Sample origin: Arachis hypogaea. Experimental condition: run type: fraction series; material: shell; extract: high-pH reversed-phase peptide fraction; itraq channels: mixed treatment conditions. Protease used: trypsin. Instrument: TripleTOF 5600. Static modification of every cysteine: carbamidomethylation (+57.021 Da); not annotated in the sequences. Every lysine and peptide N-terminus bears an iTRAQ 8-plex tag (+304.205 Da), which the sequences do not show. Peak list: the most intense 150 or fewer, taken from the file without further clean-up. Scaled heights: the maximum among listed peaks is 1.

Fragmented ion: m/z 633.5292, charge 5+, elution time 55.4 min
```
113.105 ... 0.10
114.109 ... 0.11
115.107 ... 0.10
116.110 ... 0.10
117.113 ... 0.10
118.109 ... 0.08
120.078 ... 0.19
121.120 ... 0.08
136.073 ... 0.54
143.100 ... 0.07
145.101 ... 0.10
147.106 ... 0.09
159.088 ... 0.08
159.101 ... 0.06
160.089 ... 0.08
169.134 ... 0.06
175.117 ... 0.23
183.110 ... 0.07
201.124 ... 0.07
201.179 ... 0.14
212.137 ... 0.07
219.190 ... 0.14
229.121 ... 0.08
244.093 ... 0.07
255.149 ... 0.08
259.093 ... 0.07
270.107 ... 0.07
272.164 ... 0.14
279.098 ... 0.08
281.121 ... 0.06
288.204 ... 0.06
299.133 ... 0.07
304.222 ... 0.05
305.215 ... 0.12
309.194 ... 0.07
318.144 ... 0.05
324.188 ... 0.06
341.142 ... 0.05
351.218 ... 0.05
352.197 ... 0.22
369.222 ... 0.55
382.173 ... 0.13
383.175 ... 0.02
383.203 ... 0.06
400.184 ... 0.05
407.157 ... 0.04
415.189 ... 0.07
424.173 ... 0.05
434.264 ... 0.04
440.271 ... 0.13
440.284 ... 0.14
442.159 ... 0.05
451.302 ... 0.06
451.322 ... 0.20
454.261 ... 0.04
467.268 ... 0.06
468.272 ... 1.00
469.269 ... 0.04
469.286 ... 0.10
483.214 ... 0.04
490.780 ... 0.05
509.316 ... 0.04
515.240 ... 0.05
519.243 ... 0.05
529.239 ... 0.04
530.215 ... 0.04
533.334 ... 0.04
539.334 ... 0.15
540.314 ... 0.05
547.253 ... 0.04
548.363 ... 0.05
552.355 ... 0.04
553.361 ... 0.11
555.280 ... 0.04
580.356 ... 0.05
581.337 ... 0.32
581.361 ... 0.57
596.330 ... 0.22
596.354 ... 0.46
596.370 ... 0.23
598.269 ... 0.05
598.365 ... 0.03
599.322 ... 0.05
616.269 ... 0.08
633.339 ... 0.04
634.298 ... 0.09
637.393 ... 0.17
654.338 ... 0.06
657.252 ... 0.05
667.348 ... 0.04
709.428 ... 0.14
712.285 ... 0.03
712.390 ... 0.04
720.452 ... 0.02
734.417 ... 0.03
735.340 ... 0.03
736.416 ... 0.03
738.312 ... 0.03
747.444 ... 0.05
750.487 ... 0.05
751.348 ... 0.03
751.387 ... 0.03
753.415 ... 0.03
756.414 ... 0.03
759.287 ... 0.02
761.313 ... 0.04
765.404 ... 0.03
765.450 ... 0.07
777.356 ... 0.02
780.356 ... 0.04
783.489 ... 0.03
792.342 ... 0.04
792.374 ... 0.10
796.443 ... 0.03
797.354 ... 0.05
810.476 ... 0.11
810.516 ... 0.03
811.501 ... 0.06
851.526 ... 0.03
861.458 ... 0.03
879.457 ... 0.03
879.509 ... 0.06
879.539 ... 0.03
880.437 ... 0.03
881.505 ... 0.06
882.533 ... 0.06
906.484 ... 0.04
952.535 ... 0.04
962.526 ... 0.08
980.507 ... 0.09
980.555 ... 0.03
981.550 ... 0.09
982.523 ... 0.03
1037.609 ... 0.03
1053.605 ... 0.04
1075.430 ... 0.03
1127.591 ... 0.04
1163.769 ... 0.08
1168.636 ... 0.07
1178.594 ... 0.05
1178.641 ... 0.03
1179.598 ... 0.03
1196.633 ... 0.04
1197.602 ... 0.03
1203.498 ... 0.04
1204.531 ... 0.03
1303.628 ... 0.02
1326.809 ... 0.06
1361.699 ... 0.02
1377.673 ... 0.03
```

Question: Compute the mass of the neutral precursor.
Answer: By the relation M = (m/z − 1.00728) × 5, M is 3162.610 Da.

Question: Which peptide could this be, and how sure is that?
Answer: YIPSNTFSYYDQVLDATATLGAVPPR (confidence 99%)

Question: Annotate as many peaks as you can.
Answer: 113.105 reporter, 114.109 reporter, 115.107 reporter, 116.110 reporter, 117.113 reporter, 118.109 reporter, 121.120 reporter, 136.073 immonium Y, 175.117 y1, 244.093 int DQ, 255.149 y2-17, 279.098 int YD, 281.121 int PSN-18, 299.133 int PSN, 352.197 y3-17, 369.222 y3, 407.157 int YDQ, 440.284 a1, 442.159 int YYD, 468.272 b1, 539.334 y5, 553.361 a2, 581.361 b2, 596.354 y6, 709.428 y7, 747.444 b4-18, 765.450 b4, 810.476 y8, 861.458 b5-18, 881.505 y9, 962.526 b6-18, 1053.605 y11, 1127.591 b7, 1168.636 y12, 1196.633 b8-18, 1197.602 b8-17, 1377.673 b9

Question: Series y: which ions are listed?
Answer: y1, y3, y5, y6, y7, y8, y9, y11 and y12.

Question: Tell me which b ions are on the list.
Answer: b1, b2, b4, b7 and b9.

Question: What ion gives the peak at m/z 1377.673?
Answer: m/z 1377.673 is labelled b9, which refers to the first 9 residues (YIPSNTFSY), charge 1+.